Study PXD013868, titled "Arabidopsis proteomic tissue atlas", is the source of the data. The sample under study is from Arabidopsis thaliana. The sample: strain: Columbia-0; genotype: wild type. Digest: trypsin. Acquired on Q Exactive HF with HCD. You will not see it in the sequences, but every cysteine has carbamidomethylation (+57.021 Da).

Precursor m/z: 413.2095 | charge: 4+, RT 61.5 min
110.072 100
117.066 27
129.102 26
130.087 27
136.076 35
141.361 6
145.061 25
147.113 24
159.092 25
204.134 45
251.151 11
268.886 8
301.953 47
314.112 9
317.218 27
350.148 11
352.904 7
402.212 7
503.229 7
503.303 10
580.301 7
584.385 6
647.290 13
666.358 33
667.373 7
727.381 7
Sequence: SGSLHHDIHYWLGK, near certain
Monoisotopic mass: 1648.8110 Da
Share of listed intensity explained: 78%
Backbone bonds with an ion: 7 of 13
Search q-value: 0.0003
Order not shown by the fragments: S1-G2, S3-I8
Ions assigned: y1 at 147.113, y2 at 204.134, y3 at 317.218, y4 at 503.303, y5 at 666.358, y6^2 at 402.212, b2 at 145.061, y1-18 at 129.102, y1-17 at 130.087, a2 at 117.066, int(LH) at 251.151, int(YW) at 350.148, imm(H) at 110.072, imm(Y) at 136.076, imm(W) at 159.092